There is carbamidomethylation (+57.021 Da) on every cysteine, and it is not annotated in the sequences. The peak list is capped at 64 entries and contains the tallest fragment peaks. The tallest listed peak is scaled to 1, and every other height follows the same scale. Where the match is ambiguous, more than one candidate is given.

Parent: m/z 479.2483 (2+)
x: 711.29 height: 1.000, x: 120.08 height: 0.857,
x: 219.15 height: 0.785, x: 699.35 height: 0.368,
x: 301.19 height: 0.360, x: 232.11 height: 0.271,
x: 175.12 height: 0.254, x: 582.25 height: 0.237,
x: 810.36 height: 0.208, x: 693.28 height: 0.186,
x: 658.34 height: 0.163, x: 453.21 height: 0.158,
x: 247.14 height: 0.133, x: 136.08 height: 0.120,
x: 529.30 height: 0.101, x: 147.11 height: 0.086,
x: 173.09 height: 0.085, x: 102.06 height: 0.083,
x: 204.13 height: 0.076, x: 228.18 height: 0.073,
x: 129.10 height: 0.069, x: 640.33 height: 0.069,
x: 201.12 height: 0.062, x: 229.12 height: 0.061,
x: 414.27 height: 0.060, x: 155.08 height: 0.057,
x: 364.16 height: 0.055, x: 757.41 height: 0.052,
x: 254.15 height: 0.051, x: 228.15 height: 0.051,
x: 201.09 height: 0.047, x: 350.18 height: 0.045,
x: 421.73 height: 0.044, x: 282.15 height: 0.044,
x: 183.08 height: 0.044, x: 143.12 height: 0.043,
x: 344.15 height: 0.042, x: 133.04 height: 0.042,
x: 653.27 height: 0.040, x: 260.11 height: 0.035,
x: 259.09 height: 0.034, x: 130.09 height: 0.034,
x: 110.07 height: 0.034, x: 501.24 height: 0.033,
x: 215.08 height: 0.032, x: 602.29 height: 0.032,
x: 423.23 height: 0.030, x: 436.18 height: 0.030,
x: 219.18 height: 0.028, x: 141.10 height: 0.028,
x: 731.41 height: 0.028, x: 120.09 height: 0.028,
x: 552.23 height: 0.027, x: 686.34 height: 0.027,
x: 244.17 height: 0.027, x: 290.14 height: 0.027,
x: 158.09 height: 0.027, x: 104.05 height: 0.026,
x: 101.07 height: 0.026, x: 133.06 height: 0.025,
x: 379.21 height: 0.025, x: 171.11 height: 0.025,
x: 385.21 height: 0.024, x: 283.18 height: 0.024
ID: EAVEDLPGK - confident
Theoretical neutral mass: 956.4815 Da | Precursor mass error: +0.6 ppm | Cleavages seen: 7 of 8 | Protein: Multidrug resistance-associated protein 4 (ABCC4, F6S0U9) | Precursor neutral mass: 956.482 Da
Assigned peaks: 102.06 is a1 | 129.10 is y1-18 | 130.09 is y1-17 | 147.11 is y1 | 173.09 is a2 | 183.08 is b2-18 | 201.09 is b2 | 204.13 is y2 | 282.15 is b3-18 | 283.18 is y3-18 | 301.19 is y3 | 379.21 is y7^2 | 414.27 is y4 | 529.30 is y5 | 640.33 is y6-18 | 658.34 is y6 | 757.41 is y7
Looks chimeric with: FVEEYDR/2 at m/z 479.22, with 175.12 is y1 | 247.14 is b2 | 290.14 is y2 | 453.21 is y3 | 582.25 is y4 | 711.29 is y5 | 810.36 is y6

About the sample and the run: This one is from Equus caballus. Recorded for this sample: material: spermatozoa (semen pellet). Protein digestion was performed with trypsin. Recorded with HCD fragmentation (instrument: Q Exactive HF).